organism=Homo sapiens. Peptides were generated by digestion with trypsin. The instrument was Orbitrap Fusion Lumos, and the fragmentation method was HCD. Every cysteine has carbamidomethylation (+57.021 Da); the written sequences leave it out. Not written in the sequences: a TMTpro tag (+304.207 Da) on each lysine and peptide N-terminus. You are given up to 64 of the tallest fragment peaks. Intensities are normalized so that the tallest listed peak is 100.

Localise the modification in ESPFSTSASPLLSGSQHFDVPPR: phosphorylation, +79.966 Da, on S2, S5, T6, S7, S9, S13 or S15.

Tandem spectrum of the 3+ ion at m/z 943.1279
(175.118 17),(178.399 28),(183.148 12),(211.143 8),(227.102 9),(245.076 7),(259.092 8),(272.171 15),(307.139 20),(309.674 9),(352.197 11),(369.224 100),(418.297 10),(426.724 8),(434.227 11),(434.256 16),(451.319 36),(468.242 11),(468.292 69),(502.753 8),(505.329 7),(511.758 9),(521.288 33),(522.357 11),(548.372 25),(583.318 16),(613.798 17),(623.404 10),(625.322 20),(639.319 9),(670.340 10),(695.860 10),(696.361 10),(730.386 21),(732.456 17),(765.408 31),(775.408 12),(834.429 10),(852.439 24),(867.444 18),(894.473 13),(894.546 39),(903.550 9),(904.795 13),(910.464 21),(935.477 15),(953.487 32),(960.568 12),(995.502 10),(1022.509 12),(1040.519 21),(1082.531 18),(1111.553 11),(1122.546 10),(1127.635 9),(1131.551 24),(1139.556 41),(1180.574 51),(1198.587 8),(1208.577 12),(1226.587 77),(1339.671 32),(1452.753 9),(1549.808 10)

Modification site S9, peptide ESPFSTSAS(ph)PLLSGSQHFDVPPR. Take b(7) at 1040.519 and b(8) at 1111.553: this evidence fits S9 and not S7. b(6) at 953.487, b(7) at 1040.519 and b(8) at 1111.553 will fit S9 but will not fit T6. Agreement with b(5) at 852.439, b(6) at 953.487 and b(7) at 1040.519 is found for S9 but not for S5.

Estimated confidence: confident
Explained peaks: y(1) 175.118 | internal PL-CO 183.148 | internal PL 211.143 | y(2) 272.171 | y(3)-NH3 352.197 | y(3) 369.224 | y(7)^2 434.227 | b(1) 434.256 | y(4) 468.292 | b(2) 521.288 | y(5) 583.318 | y(11)^2 613.798 | y(12)^2 670.340 | y(6) 730.386 | b(4) 765.408 | y(14)^2 775.408 | b(5)-H2O 834.429 | b(5) 852.439 | y(7) 867.444 | precursor-H3PO4^3 910.464 | b(6)-H2O 935.477 | b(6) 953.487 | y(8) 995.502 | b(7)-H2O 1022.509 | b(7) 1040.519 | y(9) 1082.531 | b(8) 1111.553 | b(19)-H3PO4^2 1131.551 | y(10) 1139.556 | b(9)-H3PO4 1180.574 | y(11)-H2O 1208.577 | y(11) 1226.587 | y(12) 1339.671 | y(13) 1452.753 | y(14) 1549.808